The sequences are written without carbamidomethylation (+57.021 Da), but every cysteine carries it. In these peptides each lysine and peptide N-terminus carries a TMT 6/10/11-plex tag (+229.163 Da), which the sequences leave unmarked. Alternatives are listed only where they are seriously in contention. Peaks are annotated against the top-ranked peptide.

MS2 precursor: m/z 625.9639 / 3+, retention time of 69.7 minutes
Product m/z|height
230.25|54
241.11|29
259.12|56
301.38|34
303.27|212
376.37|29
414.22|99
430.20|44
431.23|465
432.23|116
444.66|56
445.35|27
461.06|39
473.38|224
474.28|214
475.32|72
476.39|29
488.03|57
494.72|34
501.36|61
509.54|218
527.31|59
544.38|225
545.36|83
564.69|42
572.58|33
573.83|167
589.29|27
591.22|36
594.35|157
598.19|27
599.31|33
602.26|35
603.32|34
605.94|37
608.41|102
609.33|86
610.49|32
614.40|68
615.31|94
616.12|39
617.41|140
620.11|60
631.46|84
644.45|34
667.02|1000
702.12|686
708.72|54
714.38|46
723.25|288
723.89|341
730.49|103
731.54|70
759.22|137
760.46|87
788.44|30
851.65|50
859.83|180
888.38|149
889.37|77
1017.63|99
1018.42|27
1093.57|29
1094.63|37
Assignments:
301.38 b1
303.27 y2
414.22 y3-NH3
431.23 y3
432.23 y3 13C
473.38 a3
494.72 y8++
501.36 b3
509.54 b7++
527.31 y4-NH3
544.38 y4
545.36 y4 13C
573.83 b8++
615.31 y5
616.12 y5 13C
631.46 b9++
667.02 b10++
723.25 b11++
730.49 y6
759.22 b5
788.44 y13++
851.65 b13++
888.38 b6
889.37 b6 13C
1017.63 b7
Interpretation: AEAEEEEEDALQQR
Reliability: 99%
Alternative assignments: n/a
PTMs: only the fixed ones | Chemical formula: C73[13C]4H123N20[15N]O33 | Calculated monoisotopic mass: 1874.8697 Da | Precursor error: +0.1 ppm | Intensity explained: 56% | Cleavages seen: 11 of 13 | Source protein: Protein-S-isoprenylcysteine O-methyltransferase (PAPYR_4683, A0ABQ8UPW8)

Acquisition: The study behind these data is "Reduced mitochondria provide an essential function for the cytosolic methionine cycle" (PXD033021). The biological source of the sample is Paratrimastix pyriformis. The sample: material: cells; tmt channels: differential centrifugation subcellular fractions (LOPIT). Proteolysis was carried out with trypsin. Acquisition: CID on Orbitrap Fusion. Expect fragment mass errors of up to 0.5 m/z.